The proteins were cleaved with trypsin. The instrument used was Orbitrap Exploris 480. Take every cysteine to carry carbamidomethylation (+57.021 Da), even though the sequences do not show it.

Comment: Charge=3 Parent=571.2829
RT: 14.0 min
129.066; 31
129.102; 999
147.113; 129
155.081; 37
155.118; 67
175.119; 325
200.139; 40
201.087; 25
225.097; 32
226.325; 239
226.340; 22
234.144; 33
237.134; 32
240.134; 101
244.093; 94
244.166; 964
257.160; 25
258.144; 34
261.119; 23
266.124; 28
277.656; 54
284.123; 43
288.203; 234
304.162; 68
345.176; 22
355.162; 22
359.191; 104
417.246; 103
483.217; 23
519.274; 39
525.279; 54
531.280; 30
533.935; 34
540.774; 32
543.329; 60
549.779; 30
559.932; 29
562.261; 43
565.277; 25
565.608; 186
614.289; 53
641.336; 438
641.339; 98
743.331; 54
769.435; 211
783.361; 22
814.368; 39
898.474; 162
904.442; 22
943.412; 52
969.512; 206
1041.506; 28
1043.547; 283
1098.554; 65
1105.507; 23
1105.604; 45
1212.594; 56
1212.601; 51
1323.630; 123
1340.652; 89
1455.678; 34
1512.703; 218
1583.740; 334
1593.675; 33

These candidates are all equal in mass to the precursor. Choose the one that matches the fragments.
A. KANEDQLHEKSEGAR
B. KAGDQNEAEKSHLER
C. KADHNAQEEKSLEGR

The answer is B, KAGDQNEAEKSHLER. How many b and y ions match? 4 for A, 21 for B and 4 for C.

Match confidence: very high
Fragment assignments: 129.07 = internal-AG, 175.12 = y1, 200.14 = b2, 201.09 = internal-EA, 225.10 = internal-SH, 240.13 = b3-NH3, 244.09 = internal-DQ, 257.16 = b3, 258.14 = internal-EK, 277.66 = y4 2+, 304.16 = y2, 345.18 = internal-EKS, 355.16 = b4-NH3, 417.25 = y3, 483.22 = b5-NH3, 540.77 = y9-H2O 2+, 549.78 = y9 2+, 565.28 = p-H2O 3+, 565.61 = p-NH3 3+, 614.29 = b6, 641.34 = y5, 743.33 = b7, 769.44 = y6, 814.37 = b8, 898.47 = y7, 943.41 = b9, 969.51 = y8, 1098.55 = y9, 1212.59 = y10, 1323.63 = y11-NH3, 1340.65 = y11, 1455.68 = y12, 1512.70 = y13, 1583.74 = y14